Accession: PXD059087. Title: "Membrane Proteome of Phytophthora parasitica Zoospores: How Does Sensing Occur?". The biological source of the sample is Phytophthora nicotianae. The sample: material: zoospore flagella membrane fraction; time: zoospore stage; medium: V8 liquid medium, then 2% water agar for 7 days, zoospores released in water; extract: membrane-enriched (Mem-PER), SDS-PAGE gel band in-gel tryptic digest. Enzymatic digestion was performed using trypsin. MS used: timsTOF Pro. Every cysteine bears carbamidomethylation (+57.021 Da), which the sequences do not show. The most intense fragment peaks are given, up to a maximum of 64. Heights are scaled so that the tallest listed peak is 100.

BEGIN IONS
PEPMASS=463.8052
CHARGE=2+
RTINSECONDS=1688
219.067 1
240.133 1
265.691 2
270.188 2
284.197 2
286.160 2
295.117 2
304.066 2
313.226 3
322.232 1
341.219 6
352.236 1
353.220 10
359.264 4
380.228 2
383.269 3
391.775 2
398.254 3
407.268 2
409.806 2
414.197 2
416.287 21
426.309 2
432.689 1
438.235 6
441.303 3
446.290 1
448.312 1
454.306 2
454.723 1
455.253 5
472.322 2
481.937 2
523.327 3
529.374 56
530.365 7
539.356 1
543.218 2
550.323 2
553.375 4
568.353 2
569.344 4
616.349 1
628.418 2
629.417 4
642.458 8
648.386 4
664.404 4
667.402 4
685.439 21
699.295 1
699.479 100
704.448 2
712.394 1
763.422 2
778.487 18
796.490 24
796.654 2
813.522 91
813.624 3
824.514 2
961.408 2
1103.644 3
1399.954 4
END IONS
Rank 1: LNGIIGIVK
Reliability: 99%
Not ruled out: none close
Calculated monoisotopic mass: 925.5961 Da
Cleavages seen: 6 of 8
Precursor neutral mass: 925.596 Da
Interpreted peaks: 699.479 (y7); 813.522 (y8); 529.374 (y5); 796.490 (y8-17); 416.287 (y4); 642.458 (y6); 341.219 (int. GIIG); 359.264 (y3); 664.404 (b7-17); 383.269 (int. IGIV); 568.353 (b6); 407.268 (y8^2); 380.228 (b4-18); 284.197 (int. GII)